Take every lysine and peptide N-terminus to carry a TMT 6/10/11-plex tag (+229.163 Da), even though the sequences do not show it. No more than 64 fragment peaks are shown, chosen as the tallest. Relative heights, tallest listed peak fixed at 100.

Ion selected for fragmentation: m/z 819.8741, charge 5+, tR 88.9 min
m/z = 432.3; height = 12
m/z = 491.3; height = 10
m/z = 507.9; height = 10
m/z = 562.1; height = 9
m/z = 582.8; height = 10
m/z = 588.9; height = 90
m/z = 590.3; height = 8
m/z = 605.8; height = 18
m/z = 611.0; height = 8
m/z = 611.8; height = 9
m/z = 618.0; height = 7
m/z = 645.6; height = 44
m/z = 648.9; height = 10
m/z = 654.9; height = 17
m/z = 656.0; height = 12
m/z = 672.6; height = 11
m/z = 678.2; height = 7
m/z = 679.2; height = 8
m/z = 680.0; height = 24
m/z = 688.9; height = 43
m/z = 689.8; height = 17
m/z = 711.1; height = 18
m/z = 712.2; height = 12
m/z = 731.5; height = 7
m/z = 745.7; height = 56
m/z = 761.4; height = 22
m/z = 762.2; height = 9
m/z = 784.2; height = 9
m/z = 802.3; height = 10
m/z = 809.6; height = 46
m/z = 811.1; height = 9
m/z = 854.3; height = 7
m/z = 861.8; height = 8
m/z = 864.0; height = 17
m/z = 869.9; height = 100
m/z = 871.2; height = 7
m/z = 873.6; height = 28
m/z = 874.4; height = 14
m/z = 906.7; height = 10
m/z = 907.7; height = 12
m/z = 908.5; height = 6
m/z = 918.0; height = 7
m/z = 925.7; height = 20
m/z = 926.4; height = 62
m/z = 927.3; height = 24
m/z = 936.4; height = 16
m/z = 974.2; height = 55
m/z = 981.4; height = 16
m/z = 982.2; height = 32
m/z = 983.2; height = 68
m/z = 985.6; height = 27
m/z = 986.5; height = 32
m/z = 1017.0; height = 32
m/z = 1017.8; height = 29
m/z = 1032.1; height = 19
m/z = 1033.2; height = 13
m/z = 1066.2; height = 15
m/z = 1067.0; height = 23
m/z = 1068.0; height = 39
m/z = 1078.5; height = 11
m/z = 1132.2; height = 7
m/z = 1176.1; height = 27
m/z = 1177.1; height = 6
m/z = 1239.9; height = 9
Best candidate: EFKPTDISLQQSEAVILSETISPLRPQRPK - 99%
Modified residues: only the fixed ones
Formula: C175[13C]12H311N44[15N]3O54
Mass error: -0.2 ppm
Intensity explained: 54%
Backbone bonds with an ion: 14 of 29
Source protein: Dedicator of cytokinesis protein 1 (DOCK1, Q14185)
Protein positions: 1713-1742
Observed mass: 4094.334 Da
Order taken from the database: E1-K3, P4-D6, S8-L9, V15-I16, L17-E19, I21-S22, P23-R25, P26-K30
Fragment annotation: 432.3 b3++, 588.9 b6++, 611.0 y8++, 645.6 b7++, 688.9 b8++ or y16+++, 711.1 y10++, 745.7 b9++, 761.4 y11++, 809.6 b10++, 854.3 y5+, 869.9 y21+++ or y13++, 873.6 b11++, 926.4 y14++, 936.4 y23+++, 974.2 y24+++, 1017.0 b14++, 1032.1 y16++, 1068.0 y17++, 1078.5 y27+++, 1132.2 y18++, 1176.1 y19++, 1239.9 y20++

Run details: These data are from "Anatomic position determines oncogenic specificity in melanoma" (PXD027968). The sample was obtained from Homo sapiens. Recorded for this sample: strain: WM3918; material: melanoma cells; genotype: CRKL overexpression; extract: anti-V5 immunoprecipitation; multiplexed groups: V5-tagged CRKL bait (6 replicates) and untagged CRKL control (5 replicates). The digesting enzyme was trypsin. The fragmentation method was CID, and the measurements were made on Orbitrap Fusion Lumos. Expect fragment mass errors of up to 0.5 m/z.